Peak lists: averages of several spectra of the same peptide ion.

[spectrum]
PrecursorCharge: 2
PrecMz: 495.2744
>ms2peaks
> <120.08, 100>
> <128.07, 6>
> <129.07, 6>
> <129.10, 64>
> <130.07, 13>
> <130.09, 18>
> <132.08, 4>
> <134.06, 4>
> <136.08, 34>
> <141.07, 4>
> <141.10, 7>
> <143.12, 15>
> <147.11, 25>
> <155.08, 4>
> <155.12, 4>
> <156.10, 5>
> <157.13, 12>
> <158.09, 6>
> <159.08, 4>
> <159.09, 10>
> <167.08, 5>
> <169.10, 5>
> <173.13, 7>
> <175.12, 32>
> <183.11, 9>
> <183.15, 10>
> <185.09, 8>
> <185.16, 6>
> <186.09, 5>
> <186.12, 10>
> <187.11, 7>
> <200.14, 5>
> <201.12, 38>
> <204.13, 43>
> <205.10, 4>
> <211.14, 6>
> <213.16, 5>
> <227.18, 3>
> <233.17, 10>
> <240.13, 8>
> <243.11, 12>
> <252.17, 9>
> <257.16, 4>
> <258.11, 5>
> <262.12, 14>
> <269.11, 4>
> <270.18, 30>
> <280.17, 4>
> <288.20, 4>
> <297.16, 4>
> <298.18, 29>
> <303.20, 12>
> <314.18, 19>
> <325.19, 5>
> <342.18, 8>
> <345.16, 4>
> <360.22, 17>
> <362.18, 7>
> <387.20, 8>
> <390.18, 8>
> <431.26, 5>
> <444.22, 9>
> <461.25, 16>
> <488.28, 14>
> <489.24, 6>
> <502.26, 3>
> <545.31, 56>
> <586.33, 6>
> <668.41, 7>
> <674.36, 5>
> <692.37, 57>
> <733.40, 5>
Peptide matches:
1) [+27.9949]-VGLFGGAGVGK | very high
Calculated mass: 988.5342 Da; Bond coverage: 10 of 10; Species: Escherichia coli
Peak annotations:
imm F: 120.08
b_1: 128.07
GA internal: 129.07
y_1-H2O: 129.10
y_1-NH3: 130.09
y_1: 147.11
b_2-H2O: 167.08
b_2: 185.09
GGA internal: 186.09
y_2-H2O: 186.12
y_2-NH3: 187.11
y_2: 204.13
FG internal: 205.10
GGAG internal: 243.11
FGG internal: 262.12
a_3: 270.18
b_3-H2O: 280.17
b_3: 298.18
y_3: 303.20
y_4: 360.22
y_5: 431.26
y_6: 488.28
b_5: 502.26
y_7: 545.31
y_8: 692.37

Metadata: Sample organism: Escherichia coli. Precursor fragmentation: HCD.